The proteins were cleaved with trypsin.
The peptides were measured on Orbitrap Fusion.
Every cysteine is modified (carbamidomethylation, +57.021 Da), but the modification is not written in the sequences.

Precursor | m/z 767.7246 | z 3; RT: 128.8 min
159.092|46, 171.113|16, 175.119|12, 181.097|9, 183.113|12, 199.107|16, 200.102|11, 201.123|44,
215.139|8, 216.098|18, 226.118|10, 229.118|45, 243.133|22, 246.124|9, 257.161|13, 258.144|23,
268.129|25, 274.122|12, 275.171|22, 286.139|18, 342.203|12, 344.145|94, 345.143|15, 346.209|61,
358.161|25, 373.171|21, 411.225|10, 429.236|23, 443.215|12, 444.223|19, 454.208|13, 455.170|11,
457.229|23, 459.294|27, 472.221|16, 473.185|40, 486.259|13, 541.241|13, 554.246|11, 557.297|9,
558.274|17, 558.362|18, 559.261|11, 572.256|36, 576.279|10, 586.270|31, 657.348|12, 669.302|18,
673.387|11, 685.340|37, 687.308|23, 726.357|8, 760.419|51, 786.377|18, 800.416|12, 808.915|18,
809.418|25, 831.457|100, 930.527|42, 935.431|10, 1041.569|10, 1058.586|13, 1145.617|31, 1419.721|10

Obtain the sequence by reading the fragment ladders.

The neutral mass of the precursor (m/z 767.7246, 3+) is 2300.152 Da.

y series, read from the C-terminus, beginning at water plus a proton (19.018):
y2 275.171: +256.153 = a gap, perhaps K + Q
y3 346.209: +71.038 = A
y4 459.294: +113.085 = L/I
y5 558.362: +99.068 = V
y6 673.387: +115.025 = D
y7 760.419: +87.032 = S
y8 831.457: +71.038 = A
y9 930.527: +99.070 = V
y10 1058.586: +128.059 = Q
y11 1145.617: +87.031 = S
Subtracting the last y ion from MH+: 1155.54 = an unread stretch

Reading the b ions from the N-terminus, with a proton (1.007) as the start:
b2 229.118: +228.111 = a gap, perhaps D + L/I, or E + V, or M + P
b3 344.145: +115.027 = D
b4 457.229: +113.084 = L/I
b5 586.270: +129.041 = E
b6 685.340: +99.070 = V

Across the two ladders, b 685.340 to the complement of y 1145.617: 471.21 = an unread stretch

Partial sequence: {228.111}DLEV{471.21}SQVASDVLA{256.153}. Mass does not tell L from I, so L stands for either.

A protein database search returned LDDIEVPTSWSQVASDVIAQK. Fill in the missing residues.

228.111 = LD (calculated 228.111)
471.21 = PTSW (calculated 471.212)
256.153 = QK (calculated 256.154)
Peptide mass: 2300.154 Da (calculated).

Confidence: 0.99
Fragment assignments: 159.092 -> imm(W) | 171.113 -> int. VA | 181.097 -> int. PT-H2O | 199.107 -> int. PT | 200.102 -> int. AQ | 201.123 -> a(2) | 215.139 -> int. IE-CO | 216.098 -> int. SQ | 229.118 -> b(2) | 243.133 -> int. IE | 257.161 -> y(2)-H2O | 258.144 -> y(2)-NH3 | 268.129 -> int. PTS-H2O | 275.171 -> y(2) | 286.139 -> int. PTS | 342.203 -> int. IEV | 344.145 -> b(3) | 346.209 -> y(3) | 358.161 -> int. DIE | 373.171 -> int. VASD | 429.236 -> a(4) | 457.229 -> b(4) | 459.294 -> y(4) | 472.221 -> int. PTSW | 473.185 -> int. DDIE | 558.274 -> a(5) | 558.362 -> y(5) | 586.270 -> b(5) | 657.348 -> y(12)-H2O 2+ | 673.387 -> y(6) | 685.340 -> b(6) | 687.308 -> int. PTSWSQ | 760.419 -> y(7) | 808.915 -> y(15) 2+ | 809.418 -> y(15) 2+ iso1 | 831.457 -> y(8) | 930.527 -> y(9) | 1058.586 -> y(10) | 1145.617 -> y(11)